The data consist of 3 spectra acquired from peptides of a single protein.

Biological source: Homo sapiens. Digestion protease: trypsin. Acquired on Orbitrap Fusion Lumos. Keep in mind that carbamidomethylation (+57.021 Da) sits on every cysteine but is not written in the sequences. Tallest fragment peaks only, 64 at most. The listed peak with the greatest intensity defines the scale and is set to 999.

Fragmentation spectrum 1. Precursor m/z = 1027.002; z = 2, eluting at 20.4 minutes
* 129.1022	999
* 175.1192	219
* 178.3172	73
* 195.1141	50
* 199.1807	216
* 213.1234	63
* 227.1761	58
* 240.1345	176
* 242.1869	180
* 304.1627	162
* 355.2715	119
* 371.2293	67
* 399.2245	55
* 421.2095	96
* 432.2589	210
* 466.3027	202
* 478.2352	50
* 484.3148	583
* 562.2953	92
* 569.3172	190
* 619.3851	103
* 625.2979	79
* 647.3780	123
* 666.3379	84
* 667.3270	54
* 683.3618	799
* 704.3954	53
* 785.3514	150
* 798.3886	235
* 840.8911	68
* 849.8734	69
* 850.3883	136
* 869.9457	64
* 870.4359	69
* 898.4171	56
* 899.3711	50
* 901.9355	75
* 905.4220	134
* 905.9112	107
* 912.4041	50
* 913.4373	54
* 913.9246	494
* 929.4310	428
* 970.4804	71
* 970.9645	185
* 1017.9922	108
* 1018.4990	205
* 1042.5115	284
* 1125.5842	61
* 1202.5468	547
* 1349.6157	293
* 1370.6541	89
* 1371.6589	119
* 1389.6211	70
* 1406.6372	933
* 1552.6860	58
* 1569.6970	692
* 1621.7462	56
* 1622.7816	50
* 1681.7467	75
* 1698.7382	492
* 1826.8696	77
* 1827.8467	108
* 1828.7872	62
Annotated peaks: 175.1192 (y1) | 304.1627 (y2) | 432.2589 (y3) | 569.3172 (y4) | 683.3618 (y5) | 798.3886 (y6) | 929.4310 (y7) | 1042.5115 (y8) | 1202.5468 (y9) | 1349.6157 (y10) | 1406.6372 (y11) | 1569.6970 (y12) | 785.3514 (y12++) | 1698.7382 (y13) | 849.8734 (y13++) | 913.9246 (y14++) | 227.1761 (b2) | 355.2715 (b3) | 484.3148 (b4) | 647.3780 (b5) | 704.3954 (b6) | 1370.6541 (b11) | 1621.7462 (b13) | 666.3379 (y5-NH3) | 912.4041 (y7-NH3) | 1389.6211 (y11-NH3) | 1552.6860 (y12-NH3) | 466.3027 (b4-H2O) | 199.1807 (a2) | 619.3851 (a5) | 1017.9922 (parent-H2O++) | 1018.4990 (parent-NH3++) | 242.1869 (internal LK) | 371.2293 (internal LKE) | 421.2095 (internal KEY) | 1371.6589 (b11 M+1)
Peptide call: LLKEYGFCIMDNHKER, probability 99%

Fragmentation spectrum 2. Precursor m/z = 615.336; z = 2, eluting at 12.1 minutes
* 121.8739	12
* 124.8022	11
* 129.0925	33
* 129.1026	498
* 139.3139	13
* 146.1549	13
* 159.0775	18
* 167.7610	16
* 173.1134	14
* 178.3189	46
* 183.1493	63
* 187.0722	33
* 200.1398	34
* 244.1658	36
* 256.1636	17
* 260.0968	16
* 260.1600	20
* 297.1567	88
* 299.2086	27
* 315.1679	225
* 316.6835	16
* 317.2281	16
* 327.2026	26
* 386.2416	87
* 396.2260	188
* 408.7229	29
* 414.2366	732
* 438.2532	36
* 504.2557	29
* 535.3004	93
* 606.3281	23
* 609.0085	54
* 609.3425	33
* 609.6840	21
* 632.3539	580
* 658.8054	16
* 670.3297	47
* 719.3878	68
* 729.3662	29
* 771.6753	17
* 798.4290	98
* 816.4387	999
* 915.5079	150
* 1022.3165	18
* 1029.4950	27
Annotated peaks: 535.3004 (y5) | 632.3539 (y6) | 316.6835 (y6++) | 719.3878 (y7) | 816.4387 (y8) | 408.7229 (y8++) | 915.5079 (y9) | 187.0722 (b2) | 315.1679 (b3) | 414.2366 (b4) | 129.1026 (y1-H2O) | 798.4290 (y8-H2O) | 297.1567 (b3-H2O) | 396.2260 (b4-H2O) | 159.0775 (a2) | 386.2416 (a4) | 606.3281 (parent-H2O++) | 200.1398 (internal AK) | 299.2086 (internal AKV)
Peptide call: DAKVPSPPPGHK, probability 99%

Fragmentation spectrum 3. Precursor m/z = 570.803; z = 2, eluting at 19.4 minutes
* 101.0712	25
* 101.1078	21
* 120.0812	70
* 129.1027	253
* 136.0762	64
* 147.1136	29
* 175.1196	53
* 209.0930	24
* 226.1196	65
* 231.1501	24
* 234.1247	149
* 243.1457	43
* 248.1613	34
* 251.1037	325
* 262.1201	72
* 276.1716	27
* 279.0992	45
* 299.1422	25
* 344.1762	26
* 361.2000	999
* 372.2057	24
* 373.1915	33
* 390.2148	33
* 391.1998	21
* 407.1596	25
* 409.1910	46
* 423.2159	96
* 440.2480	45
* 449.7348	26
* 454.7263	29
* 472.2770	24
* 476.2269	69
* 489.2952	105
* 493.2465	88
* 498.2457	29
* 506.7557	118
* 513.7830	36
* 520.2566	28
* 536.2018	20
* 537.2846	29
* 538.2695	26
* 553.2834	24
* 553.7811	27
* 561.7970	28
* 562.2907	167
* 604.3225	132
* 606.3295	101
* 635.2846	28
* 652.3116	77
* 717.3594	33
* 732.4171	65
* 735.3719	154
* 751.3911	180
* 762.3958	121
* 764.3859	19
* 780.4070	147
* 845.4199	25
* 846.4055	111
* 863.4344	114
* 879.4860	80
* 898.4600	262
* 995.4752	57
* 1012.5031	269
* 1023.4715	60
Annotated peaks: 175.1196 (y1) | 361.2000 (y2) | 476.2269 (y3) | 604.3225 (y4) | 751.3911 (y5) | 898.4600 (y6) | 449.7348 (y6++) | 1012.5031 (y7) | 506.7557 (y7++) | 243.1457 (b2) | 390.2148 (b3) | 537.2846 (b4) | 780.4070 (b6) | 344.1762 (y2-NH3) | 995.4752 (y7-NH3) | 498.2457 (y7-NH3++) | 226.1196 (b2-NH3) | 372.2057 (b3-H2O) | 373.1915 (b3-NH3) | 520.2566 (b4-NH3) | 762.3958 (b6-H2O) | 101.1078 (a1) | 561.7970 (parent-H2O++) | 562.2907 (parent-NH3++) | 234.1247 (internal NF-CO) | 262.1201 (internal NF) | 276.1716 (internal FK) | 391.1998 (internal FKD) | 409.1910 (internal NFF) | 538.2695 (internal FFKD) | 120.0812 (immonium F)
Peptide call: KNFFKDWR, probability 99%
Apparently also in the isolation window: DYQELMNTK (2+), giving 147.1136 (y1) | 248.1613 (y2) | 279.0992 (b2) | 407.1596 (b3) | 493.2465 (y4) | 536.2018 (b4) | 606.3295 (y5) | 735.3719 (y6) | 863.4344 (y7)

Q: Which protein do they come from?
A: DNA topoisomerase 1 (TOP1, P11387).

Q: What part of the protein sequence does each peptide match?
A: KNFFKDWR (276-283), LLKEYGFCIMDNHKER (334-349), DAKVPSPPPGHK (389-400).

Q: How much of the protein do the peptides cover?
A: In residues: 36 of 765, or 5%.